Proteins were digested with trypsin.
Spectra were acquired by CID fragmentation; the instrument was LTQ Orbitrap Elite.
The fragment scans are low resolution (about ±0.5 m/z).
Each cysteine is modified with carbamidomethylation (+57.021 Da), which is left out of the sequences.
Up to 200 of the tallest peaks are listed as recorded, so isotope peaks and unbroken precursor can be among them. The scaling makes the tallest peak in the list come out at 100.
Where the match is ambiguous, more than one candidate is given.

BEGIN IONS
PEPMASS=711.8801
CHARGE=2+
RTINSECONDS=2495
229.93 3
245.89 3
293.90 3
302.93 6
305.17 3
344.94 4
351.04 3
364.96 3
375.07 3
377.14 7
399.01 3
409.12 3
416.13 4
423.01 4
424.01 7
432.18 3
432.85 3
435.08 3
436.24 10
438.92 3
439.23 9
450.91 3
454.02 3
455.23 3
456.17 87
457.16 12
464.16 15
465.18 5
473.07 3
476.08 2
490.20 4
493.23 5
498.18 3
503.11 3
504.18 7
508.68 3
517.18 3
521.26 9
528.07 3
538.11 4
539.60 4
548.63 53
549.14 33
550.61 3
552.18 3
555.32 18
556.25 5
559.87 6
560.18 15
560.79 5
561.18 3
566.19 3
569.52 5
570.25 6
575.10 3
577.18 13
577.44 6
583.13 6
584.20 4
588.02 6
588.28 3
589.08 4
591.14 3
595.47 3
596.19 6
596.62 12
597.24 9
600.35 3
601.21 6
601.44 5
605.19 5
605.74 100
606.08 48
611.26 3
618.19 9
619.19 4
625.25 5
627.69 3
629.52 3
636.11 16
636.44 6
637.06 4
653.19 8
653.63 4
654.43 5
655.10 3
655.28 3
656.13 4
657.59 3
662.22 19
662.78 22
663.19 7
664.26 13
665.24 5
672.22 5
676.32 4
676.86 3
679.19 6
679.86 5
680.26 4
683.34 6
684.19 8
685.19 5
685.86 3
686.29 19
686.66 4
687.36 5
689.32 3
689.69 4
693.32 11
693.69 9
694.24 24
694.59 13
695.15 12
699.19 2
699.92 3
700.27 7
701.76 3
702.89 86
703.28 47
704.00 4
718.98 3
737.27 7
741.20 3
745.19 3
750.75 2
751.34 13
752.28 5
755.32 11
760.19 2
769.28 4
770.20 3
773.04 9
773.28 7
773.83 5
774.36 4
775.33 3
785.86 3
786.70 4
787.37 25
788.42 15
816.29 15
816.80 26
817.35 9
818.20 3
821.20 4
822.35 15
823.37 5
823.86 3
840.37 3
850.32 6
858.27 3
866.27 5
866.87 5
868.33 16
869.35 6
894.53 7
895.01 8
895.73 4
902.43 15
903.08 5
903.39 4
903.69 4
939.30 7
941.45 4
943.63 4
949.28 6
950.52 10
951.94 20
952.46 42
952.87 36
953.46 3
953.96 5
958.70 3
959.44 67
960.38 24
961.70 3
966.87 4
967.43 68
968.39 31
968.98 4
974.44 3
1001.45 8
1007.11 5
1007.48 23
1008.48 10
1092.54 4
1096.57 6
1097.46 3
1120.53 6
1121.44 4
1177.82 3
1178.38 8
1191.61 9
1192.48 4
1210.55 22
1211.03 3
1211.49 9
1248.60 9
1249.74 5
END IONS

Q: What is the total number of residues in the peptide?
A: The peptide is 14 residues long.

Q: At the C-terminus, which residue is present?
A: Arginine, R.

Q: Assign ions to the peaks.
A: 456.17 [y4] | 555.32 [y5] | 686.29 [y6] | 787.37 [y7] | 902.43 [y8] | 959.44 [y9] | 548.63 [y10++] | 577.18 [y11++] | 1210.55 [y12] | 605.74 [y12++] | 662.22 [y13++] | 464.16 [b5] | 521.26 [b6] | 636.11 [b7] | 737.27 [b8] | 868.33 [b9] | 967.43 [b10] | 1248.60 [b13] | 439.23 [y4-NH3] | 941.45 [y9-H2O] | 618.19 [b7-H2O] | 850.32 [b9-H2O] | 436.24 [a5] | 493.23 [a6] | 702.89 [precursor-H2O++] | 457.16 [y4 isotope] | 465.18 [b5 isotope] | 556.25 [y5 isotope] | 619.19 [b7-H2O isotope] | 788.42 [y7 isotope] | 869.35 [b9 isotope] | 960.38 [y9 isotope] | 968.39 [b10 isotope] | 1249.74 [b13 isotope]

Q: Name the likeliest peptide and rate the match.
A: VLGGHGDTMVPLAR
ID confidence: firm

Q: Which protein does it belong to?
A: Malate dehydrogenase (mdh, B5ZSS0, Rhizobium leguminosarum), residues 172 to 185.

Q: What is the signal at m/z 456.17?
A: The identity of the m/z 456.17 peak is y4: the last 4 residues (PLAR), charge 1+.